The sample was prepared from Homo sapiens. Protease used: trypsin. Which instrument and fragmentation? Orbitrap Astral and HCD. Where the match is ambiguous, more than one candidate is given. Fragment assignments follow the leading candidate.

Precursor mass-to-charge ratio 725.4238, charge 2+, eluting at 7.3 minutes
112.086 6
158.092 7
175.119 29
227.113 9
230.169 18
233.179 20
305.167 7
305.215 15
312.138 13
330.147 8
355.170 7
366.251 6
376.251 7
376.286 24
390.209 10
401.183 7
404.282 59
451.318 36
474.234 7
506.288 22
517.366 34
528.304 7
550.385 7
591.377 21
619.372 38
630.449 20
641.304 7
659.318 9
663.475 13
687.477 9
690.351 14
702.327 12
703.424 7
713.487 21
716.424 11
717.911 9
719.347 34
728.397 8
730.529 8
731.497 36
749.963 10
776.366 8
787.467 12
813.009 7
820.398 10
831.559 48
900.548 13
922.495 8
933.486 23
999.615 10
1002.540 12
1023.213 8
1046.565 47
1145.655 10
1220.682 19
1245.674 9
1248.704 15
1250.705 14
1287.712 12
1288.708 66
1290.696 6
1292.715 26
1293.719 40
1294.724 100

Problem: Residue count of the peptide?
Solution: Residue count: 11.

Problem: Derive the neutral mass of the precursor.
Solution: Using (m/z − 1.00728) × 2, the mass is 1448.833 Da.

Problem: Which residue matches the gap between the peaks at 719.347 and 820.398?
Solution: The observed gap, 101.051, agrees with the residue mass of threonine (T), 101.048.

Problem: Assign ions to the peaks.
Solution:
| m/z | ion |
|---|---|
| 112.086 | immonium R-NH3 |
| 158.092 | y1-NH3 |
| 175.119 | y1 |
| 305.215 | whole tag |
| 312.138 | internal TPM-H2O |
| 330.147 | internal TPM |
| 376.286 | a1 |
| 390.209 | y4 |
| 401.183 | internal PMTA |
| 404.282 | b1 |
| 474.234 | y5-NH3 |
| 517.366 | b2 |
| 630.449 | b3 |
| 702.327 | y7-NH3 |
| 713.487 | b4-H2O |
| 716.424 | prec-H2O 2+ |
| 719.347 | y7 |
| 731.497 | b4 |
| 820.398 | y8 |
| 933.486 | y9 |
| 1046.565 | y10 |

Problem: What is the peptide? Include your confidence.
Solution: (+304.21)-VILTPMTAGSR (confidence 99%)

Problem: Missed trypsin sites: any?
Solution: None present.

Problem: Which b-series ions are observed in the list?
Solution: b1, b2, b3 and b4.

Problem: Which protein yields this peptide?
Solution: Collagen alpha-1(XII) chain (COL12A1, Q99715), residues 366 to 376.

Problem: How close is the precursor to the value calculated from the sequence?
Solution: We calculate m/z 725.4246, so the error is -1.1 ppm.